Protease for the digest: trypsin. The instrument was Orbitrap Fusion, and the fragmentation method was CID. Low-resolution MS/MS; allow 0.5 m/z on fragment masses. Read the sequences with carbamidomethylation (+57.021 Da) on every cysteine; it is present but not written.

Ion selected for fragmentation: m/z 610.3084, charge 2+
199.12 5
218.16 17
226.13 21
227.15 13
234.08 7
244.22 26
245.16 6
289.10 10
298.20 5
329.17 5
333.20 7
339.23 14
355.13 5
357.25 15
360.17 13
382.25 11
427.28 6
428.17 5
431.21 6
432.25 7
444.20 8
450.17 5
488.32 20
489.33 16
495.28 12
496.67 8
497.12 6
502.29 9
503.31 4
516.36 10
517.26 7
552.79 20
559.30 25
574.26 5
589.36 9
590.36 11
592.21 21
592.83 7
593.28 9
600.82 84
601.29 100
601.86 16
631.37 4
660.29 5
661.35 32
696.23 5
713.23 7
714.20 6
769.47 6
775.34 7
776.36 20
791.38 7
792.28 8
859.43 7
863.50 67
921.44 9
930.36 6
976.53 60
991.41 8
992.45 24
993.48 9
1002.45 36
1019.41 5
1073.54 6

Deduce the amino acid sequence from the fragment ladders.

The precursor at m/z 610.3084 with charge 2+ has a neutral mass of 1218.602 Da.

In the y series, reading runs from the C-terminus and begins at water plus a proton (19.018):
y2 218.16: +199.14 = a gap that could be A + K/Q
y3 333.20: +115.04 = D
y5 574.26: +241.06 = a gap that could be K/Q + L/I
y6 661.35: +87.09 = S
y7 776.36: +115.01 = D
y8 863.50: +87.14 = S
y9 976.53: +113.03 = L/I
Last y ion to MH+: 243.08 = a gap that could be D + K/Q, or E + N, or G + W, or R + S

b ladder, read from the N-terminal end, beginning with a proton (1.007):
b2 244.22: +243.21 = a gap that could be D + K/Q, or E + N, or G + W, or R + S
b3 357.25: +113.03 = L/I
b5 559.30: +202.05 = a gap that could be A + M, or D + S, or T + T
b? 1002.45: +443.15 = a gap, left open
b? 1073.54: +71.09 = A
How far from the last b ion to MH+ minus water? 128.06 = K/Q

So far the sequence reads [gap 243.21]LSDS[gap 241.06]DA(K/Q), with masses in place of the unread parts. Mass does not tell L from I, so L stands for either.

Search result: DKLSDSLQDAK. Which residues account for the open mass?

The gap of 243.21 is DK, calculated 243.122.
The gap of 241.06 is LQ, calculated 241.143.
Total: 1218.609 Da calculated, 1218.602 Da from the precursor.

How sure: high
Assignments: 218.16 y2; 226.13 b2-H2O; 244.22 b2; 329.17 a3; 333.20 y3; 339.23 b3-H2O; 357.25 b3; 427.28 b4-NH3; 432.25 y8++; 444.20 b4 or y4-NH3; 552.79 y10++; 559.30 b5; 574.26 y5; 601.29 precursor-H2O++; 661.35 y6; 776.36 y7; 859.43 a8; 863.50 y8; 976.53 y9; 1002.45 b9; 1073.54 b10